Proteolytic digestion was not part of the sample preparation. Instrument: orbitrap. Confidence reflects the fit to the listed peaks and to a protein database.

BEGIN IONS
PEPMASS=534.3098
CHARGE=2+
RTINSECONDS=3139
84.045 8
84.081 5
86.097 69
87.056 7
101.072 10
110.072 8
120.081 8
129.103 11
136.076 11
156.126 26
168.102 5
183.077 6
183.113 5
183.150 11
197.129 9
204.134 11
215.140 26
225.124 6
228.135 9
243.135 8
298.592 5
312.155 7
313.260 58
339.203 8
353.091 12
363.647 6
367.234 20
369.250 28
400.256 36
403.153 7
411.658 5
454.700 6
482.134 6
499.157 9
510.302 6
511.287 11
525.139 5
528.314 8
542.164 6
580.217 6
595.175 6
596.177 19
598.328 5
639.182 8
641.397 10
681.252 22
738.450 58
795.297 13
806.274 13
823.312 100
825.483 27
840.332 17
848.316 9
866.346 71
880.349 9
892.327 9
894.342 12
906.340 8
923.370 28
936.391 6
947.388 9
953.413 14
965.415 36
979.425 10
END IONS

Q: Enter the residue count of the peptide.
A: Number of residues: 10.

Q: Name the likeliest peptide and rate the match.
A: ELSPIQPVGK
How sure: 99%

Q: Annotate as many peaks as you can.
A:
  84.05 imm. E-18
  84.08 imm. K-17
  86.10 imm. L/I
  101.07 imm. Q
  129.10 y1-18
  204.13 y2
  215.14 a2
  225.12 b2-18
  243.14 b2
  312.16 b3-18
  339.20 int PIQ
  400.26 y4
  511.29 y5-17
  528.31 y5
  641.40 y6
  738.45 y7
  825.48 y8